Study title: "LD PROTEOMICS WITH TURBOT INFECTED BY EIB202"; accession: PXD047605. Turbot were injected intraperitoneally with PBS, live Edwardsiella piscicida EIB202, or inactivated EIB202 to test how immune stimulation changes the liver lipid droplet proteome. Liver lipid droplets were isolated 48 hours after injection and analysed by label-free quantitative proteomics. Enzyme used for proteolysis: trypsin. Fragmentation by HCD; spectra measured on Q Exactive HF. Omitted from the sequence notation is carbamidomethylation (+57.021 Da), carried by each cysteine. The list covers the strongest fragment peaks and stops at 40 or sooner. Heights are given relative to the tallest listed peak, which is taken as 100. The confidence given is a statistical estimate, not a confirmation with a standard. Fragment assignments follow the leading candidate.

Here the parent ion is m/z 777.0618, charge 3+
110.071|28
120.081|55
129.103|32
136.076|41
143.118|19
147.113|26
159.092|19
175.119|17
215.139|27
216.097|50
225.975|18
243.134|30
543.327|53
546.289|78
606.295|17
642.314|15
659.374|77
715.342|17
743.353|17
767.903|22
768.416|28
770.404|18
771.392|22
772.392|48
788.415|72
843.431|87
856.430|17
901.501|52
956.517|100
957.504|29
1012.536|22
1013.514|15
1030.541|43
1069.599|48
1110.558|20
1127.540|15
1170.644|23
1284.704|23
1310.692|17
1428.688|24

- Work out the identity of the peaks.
  Imm-H 110.071; y1-H2O 129.103; Imm-Y 136.076; y1 147.113; EL-CO internal 215.139; b2 216.097; EL internal 243.134; y5 546.289; b5 606.295; y6 659.374; b6 743.353; y7-H2O 770.404; b14^2+ 771.392; y7 788.415; b7 856.430; y8 901.501; b9 1012.536; y9-NH3 1013.514; y9 1030.541; b10 1127.540; b13 1428.688

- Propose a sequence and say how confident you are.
  TNNYIHIGVDTAELELGDNLK
How sure: firm, 99%

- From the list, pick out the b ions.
  b2, b5, b6, b7, b9, b10, b13 and b14.

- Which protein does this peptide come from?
  Complement component C3 isoform 3 (LOC118312169, A0A2U9BPE7), residues 453 to 473; number of other genes with the same peptide: 2.